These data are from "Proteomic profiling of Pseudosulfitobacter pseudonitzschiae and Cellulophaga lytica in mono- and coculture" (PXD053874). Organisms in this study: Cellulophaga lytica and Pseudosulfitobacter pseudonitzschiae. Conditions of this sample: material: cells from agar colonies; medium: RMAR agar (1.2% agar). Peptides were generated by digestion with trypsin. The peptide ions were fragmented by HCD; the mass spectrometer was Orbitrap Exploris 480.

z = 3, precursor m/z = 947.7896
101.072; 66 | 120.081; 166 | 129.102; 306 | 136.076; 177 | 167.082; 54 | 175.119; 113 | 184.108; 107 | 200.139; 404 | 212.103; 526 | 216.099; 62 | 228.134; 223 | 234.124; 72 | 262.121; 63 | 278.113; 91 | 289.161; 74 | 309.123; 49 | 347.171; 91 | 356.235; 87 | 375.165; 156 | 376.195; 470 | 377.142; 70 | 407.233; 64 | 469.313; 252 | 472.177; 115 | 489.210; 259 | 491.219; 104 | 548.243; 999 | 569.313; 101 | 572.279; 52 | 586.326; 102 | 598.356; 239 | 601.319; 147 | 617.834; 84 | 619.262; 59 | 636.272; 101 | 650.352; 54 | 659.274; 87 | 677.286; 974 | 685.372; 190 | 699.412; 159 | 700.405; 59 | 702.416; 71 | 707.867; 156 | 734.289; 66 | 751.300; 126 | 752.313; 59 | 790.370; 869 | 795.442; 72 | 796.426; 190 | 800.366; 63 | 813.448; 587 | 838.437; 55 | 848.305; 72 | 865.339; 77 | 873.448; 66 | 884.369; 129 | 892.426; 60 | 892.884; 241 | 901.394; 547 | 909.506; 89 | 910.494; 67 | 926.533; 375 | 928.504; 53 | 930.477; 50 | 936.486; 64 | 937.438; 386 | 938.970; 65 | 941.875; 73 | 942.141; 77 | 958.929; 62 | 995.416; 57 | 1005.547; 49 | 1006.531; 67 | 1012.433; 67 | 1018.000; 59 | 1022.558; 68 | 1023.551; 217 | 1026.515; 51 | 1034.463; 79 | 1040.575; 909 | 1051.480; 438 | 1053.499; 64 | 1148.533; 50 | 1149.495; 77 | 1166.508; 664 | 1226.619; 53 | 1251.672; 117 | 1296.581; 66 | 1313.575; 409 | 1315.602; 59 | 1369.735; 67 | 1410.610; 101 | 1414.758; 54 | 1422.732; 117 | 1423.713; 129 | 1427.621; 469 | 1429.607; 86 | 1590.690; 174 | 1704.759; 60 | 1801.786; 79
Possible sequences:
#1 NIKIESQLNPNYNFDNFLEGDSNR (prob. 99%)
Molecular formula: C123H185N35O43; Explained intensity: 75%; Cleavages seen: 20 of 23; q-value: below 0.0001; Protein: Chromosomal replication initiator protein DnaA (dnaA, F0REP4); Location: 132-155; Precursor neutral mass: 2840.347 Da; Order not shown by the fragments: N1-I2, K3-I4, S6-Q7
Fragment assignments:
ion	m/z
y1 +R	175.119
y2 +N	289.161
y3 +S	376.195
y4 +D	491.219
y5 +G	548.243
y6 +E	677.286
y7 +L	790.370
y8 +F	937.438
y9 +N	1051.480
y10 +D	1166.508
y11 +F	1313.575
y12 +N	1427.621
y13 +Y	1590.690
y15 +PN	1801.786
y15^2	901.394
b2 +NI	228.134
b4 +KI	469.313
b5 +E	598.356
b7 +SQ	813.448
b8 +L	926.533
b9 +N	1040.575
b10^2 +P	569.313
b11 +N	1251.672
b12^2 +Y	707.867
y6-18	659.274
y9-17	1034.463
y15-17^2	892.884
b7-18	795.442
b7-17	796.426
b8-17	909.506
b9-18	1022.558
b9-17	1023.551
a2	200.139
int. NP-28	184.108
int. NP	212.103
int. SQ	216.099
int. NF-28	234.124
int. NF	262.121
int. NY	278.113
int. PNY	375.165
int. NPNY	489.210
int. PNYNFD	751.300
Imm-Q	101.072
Imm-F	120.081
Imm-Y	136.076